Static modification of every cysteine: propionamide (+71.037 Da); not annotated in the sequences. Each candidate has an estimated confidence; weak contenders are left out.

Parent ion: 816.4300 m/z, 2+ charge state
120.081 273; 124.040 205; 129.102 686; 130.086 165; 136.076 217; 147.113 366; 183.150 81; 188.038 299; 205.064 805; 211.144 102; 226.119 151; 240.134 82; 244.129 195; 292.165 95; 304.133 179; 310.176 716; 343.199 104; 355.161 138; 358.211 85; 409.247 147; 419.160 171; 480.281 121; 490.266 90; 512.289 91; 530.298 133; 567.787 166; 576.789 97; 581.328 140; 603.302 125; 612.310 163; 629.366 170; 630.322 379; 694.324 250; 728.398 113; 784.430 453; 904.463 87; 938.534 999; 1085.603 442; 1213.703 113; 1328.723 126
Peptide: GM(ox)VDKFPLFTAVYK (confidence 99%)
Modified residues: oxidation on M2 | Chemical formula: C78H118N16O20S | Mass error: +1.6 ppm | Share of listed intensity explained: 92% | Bond coverage: 11 of 13 | From protein: Glycerol-3-phosphate dehydrogenase [NAD(+)], cytoplasmic (GPD1, Q5EA88) | Residues the ladder does not order: G1-M2, P7-L8
Peak labels:
120.081 273 immonium F; 124.040 205 ?; 129.102 686 y1-18; 130.086 165 y1-17; 136.076 217 immonium Y; 147.113 366 y1; 183.150 81 int. PL-28; 188.038 299 ?; 205.064 805 b2; 211.144 102 int. PL; 226.119 151 ?; 240.134 82 b3-64; 244.129 195 int. DK; 292.165 95 y2-18; 304.133 179 b3; 310.176 716 y2; 343.199 104 int. VDK; 355.161 138 b4-64; 358.211 85 int. FPL; 409.247 147 y3; 419.160 171 b4; 480.281 121 y4; 490.266 90 int. VDKF; 512.289 91 ?; 530.298 133 int. PLFTA; 567.787 166 b10-18^2; 576.789 97 b10^2; 581.328 140 y5; 603.302 125 b11-18^2; 612.310 163 b11^2; 629.366 170 int. PLFTAV; 630.322 379 b6-64; 694.324 250 b6; 728.398 113 y6; 784.430 453 p-64^2; 904.463 87 b8; 938.534 999 y8; 1085.603 442 y9; 1213.703 113 y10; 1328.723 126 y11

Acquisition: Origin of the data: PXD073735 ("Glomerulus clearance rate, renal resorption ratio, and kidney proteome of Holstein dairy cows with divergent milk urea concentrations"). The specimen is from Bos taurus. Recorded for this sample: strain: German Holstein; material: kidney cortex and medulla; medium: total mixed ration, 15% crude protein. Protease for the digest: trypsin. MS instrument: Q Exactive HF.